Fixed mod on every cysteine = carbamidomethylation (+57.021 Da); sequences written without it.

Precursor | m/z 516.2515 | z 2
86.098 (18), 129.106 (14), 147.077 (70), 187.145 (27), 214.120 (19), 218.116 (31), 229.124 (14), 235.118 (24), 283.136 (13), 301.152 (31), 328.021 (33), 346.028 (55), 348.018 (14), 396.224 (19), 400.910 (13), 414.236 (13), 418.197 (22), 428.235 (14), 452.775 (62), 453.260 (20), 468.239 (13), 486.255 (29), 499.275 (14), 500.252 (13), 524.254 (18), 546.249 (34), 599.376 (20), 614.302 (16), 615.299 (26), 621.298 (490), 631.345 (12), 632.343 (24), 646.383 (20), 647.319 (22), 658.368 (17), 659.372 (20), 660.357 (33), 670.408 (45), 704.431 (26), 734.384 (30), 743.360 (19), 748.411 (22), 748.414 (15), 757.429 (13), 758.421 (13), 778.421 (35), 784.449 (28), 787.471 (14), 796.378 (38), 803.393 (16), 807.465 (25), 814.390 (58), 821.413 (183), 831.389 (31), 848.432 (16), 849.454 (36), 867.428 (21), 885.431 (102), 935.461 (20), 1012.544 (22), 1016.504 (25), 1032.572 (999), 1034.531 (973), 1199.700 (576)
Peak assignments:
86.098 imm L/I
147.077 y1
218.116 y2
418.197 y4
468.239 b5-H2O
486.255 b5
546.249 y5
743.360 b7
796.378 b8-H2O
814.390 b8
831.389 y8
867.428 b9-H2O
885.431 b9
ID: TVDGLQEAAQ (prob. 90%)
Modified residues: none | Monoisotopic mass: 1030.4931 Da | Precursor error: -4.5 ppm | Explained intensity: 10% | Bond coverage: 6 of 9 | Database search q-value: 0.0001 | Measured neutral mass: 1030.488 Da | Residues whose order the peaks leave open: T1-V2, D3-L5

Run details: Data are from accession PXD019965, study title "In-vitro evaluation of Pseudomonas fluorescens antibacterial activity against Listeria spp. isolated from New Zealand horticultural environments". Derived from Pseudomonas fluorescens. Sample conditions: material: cells; medium: BHI broth; time: 24 h growth; extract: whole-cell lysate, tryptic digest. Enzymatic digestion was performed using trypsin. The instrument used was TripleTOF 6600.